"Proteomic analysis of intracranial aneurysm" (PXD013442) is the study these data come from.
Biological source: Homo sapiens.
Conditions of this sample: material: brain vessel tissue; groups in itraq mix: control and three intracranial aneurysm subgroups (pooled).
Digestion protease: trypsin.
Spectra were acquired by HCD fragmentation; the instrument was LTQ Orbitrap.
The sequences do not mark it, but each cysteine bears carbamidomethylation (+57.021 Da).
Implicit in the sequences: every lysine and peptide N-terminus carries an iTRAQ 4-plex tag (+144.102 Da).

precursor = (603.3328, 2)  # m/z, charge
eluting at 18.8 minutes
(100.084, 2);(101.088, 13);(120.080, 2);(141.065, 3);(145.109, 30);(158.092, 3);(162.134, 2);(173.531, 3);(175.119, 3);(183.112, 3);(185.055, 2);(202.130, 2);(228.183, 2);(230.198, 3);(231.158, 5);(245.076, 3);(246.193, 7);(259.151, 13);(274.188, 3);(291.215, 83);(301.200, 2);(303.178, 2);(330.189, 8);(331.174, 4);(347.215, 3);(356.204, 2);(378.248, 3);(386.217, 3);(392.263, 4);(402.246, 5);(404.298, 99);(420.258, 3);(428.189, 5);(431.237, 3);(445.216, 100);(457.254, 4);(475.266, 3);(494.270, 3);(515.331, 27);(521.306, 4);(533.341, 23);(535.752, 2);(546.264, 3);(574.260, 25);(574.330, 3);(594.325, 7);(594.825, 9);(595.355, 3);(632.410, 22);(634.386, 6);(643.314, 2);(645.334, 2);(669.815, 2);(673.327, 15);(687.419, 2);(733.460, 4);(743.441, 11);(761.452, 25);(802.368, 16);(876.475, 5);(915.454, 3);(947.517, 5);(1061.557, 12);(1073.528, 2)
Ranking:
1) NADEVELK (secure, 99%)
Molecular formula: C46[13C]6H88N12[15N]2O18
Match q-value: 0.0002
From protein: Collagen alpha-1(XII) chain (COL12A1, Q99715)
Position in protein: 1337-1344
Organism: Homo sapiens
Measured neutral mass: 1204.651 Da
Order not shown by the fragments: none
Ion assignments:
(100.084, 2) n/a;(101.088, 13) n/a;(120.080, 2) n/a;(141.065, 3) n/a;(145.109, 30) cleaved tag;(158.092, 3) n/a;(162.134, 2) n/a;(173.531, 3) n/a;(175.119, 3) n/a;(183.112, 3) n/a;(185.055, 2) n/a;(202.130, 2) n/a;(228.183, 2) n/a;(230.198, 3) n/a;(231.158, 5) a1;(245.076, 3) int(DE);(246.193, 7) n/a;(259.151, 13) b1;(274.188, 3) y1-17;(291.215, 83) y1;(301.200, 2) n/a;(303.178, 2) n/a;(330.189, 8) b2;(331.174, 4) n/a;(347.215, 3) n/a;(356.204, 2) n/a;(378.248, 3) n/a;(386.217, 3) n/a;(392.263, 4) n/a;(402.246, 5) n/a;(404.298, 99) y2;(420.258, 3) n/a;(428.189, 5) b3-17;(431.237, 3) n/a;(445.216, 100) b3;(457.254, 4) n/a;(475.266, 3) n/a;(494.270, 3) n/a;(515.331, 27) y3-18;(521.306, 4) n/a;(533.341, 23) y3;(535.752, 2) n/a;(546.264, 3) a4;(574.260, 25) b4;(574.330, 3) n/a;(594.325, 7) parent-18^2;(594.825, 9) parent-17^2;(595.355, 3) n/a;(632.410, 22) y4;(634.386, 6) n/a;(643.314, 2) n/a;(645.334, 2) a5;(669.815, 2) n/a;(673.327, 15) b5;(687.419, 2) n/a;(733.460, 4) n/a;(743.441, 11) y5-18;(761.452, 25) y5;(802.368, 16) b6;(876.475, 5) y6;(915.454, 3) b7;(947.517, 5) y7;(1061.557, 12) n/a;(1073.528, 2) n/a